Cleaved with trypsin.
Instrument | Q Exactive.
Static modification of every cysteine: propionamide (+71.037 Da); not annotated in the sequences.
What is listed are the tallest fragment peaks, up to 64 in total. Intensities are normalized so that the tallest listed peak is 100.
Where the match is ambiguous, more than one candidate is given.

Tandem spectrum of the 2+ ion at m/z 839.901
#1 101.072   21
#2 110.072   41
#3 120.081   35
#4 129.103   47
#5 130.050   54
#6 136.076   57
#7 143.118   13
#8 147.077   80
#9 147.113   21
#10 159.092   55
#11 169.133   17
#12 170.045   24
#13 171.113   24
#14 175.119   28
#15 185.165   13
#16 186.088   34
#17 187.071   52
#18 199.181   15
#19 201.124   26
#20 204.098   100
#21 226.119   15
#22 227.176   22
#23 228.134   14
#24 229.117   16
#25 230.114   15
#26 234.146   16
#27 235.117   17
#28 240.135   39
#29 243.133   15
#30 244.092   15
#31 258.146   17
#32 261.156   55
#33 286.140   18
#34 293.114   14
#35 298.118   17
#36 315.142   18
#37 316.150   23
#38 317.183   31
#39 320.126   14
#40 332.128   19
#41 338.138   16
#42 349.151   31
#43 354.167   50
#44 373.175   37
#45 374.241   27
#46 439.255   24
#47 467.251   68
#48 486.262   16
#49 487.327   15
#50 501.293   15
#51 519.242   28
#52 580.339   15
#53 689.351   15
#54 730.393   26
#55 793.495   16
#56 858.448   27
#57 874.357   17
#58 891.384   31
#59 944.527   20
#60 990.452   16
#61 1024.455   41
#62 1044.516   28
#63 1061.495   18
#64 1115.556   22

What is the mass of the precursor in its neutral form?
Multiplying (m/z − 1.00728) by 2 gives a neutral mass of 1677.787 Da.

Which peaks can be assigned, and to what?
147.077 y_1
204.098 y_2
317.183 y_3
519.242 y_5
689.351 y_7
186.088 b_2
349.151 b_3
891.384 b_8
990.452 b_9
1061.495 b_10
130.050 y_1-NH3
187.071 y_2-NH3
332.128 b_3-NH3
874.357 b_8-NH3
240.135 internal-AVS-H2O
258.146 internal-AVS
286.140 internal-DLG
316.150 internal-SDL
373.175 internal-AVSD
101.072 imm. Q
136.076 imm. Y

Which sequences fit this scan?
ANYAEDQVVAVSDLGQ, 99%

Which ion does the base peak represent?
m/z 204.098 corresponds to y_2, i.e. the last 2 residues (GQ), charge 1+.

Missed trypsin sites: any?
Missed sites: 0.

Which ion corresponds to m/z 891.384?
The signal at m/z 891.384 is annotated b_8: the first 8 residues (ANYAEDQV), charge 1+.